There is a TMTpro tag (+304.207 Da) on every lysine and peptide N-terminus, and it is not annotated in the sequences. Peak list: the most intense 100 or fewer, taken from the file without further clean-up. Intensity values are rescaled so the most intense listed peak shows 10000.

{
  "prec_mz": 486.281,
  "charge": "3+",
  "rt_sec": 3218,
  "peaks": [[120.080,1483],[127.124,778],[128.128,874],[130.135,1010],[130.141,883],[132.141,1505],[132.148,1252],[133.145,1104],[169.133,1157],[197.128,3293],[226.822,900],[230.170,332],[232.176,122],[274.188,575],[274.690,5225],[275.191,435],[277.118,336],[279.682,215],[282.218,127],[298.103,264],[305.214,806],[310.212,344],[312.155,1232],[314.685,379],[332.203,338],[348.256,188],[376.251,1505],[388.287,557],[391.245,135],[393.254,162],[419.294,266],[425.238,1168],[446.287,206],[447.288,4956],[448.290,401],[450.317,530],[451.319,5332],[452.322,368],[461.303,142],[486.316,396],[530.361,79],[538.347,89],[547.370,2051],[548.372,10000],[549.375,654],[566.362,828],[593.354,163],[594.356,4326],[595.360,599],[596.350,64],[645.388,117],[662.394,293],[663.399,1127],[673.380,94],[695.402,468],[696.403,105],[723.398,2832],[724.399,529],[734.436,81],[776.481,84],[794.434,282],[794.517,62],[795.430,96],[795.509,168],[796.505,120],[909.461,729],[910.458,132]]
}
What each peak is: 451.32 = y1+ +K, 548.37 = y2+ +P, 274.69 = y2++, 663.40 = y3+ +D, 332.20 = y3++, 734.44 = y4+ +A, 376.25 = b1+ +A, 447.29 = b2+ +A, 594.36 = b3+ +F, 723.40 = b4+ +E, 794.43 = b5+ +A, 909.46 = b6+ +D, 530.36 = y2-H2O+, 645.39 = y3-H2O+, 348.26 = a1+, 419.29 = a2+, 566.36 = a3+, 695.40 = a4+, 277.12 = internal FE, 120.08 = immonium F, 305.21 = cleaved tag, 127.12 = tag reporter, 128.13 = tag reporter, 130.14 = tag reporter, 130.14 = tag reporter, 132.14 = tag reporter, 132.15 = tag reporter, 133.15 = tag reporter, 275.19 = y2++ isotope, 448.29 = b2+ isotope, 452.32 = y1+ isotope, 549.38 = y2+ isotope, 595.36 = b3+ isotope, 696.40 = a4+ isotope, 724.40 = b4+ isotope, 795.43 = b5+ isotope, 910.46 = b6+ isotope
Top candidate: AAFEADPK
Certainty: 0.99
Mods: only the fixed ones | Monoisotopic mass: 1455.8219 Da | Share of listed intensity explained: 77% | Bond coverage: 7 of 7 | Organism: Bdellovibrio bacteriovorus | Measured neutral mass: 1455.821 Da | Residues the ladder does not order: none

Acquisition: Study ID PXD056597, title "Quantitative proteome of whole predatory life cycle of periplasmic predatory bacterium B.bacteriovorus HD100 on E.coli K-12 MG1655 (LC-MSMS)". Sample organism: Bdellovibrio bacteriovorus HD100. Recorded for this sample: strain: HD100 and K-12 MG1655; material: cell pellet; genotype: wild type; medium: Ca/HEPES buffer. The protease here was trypsin. Acquired on Orbitrap Fusion Lumos.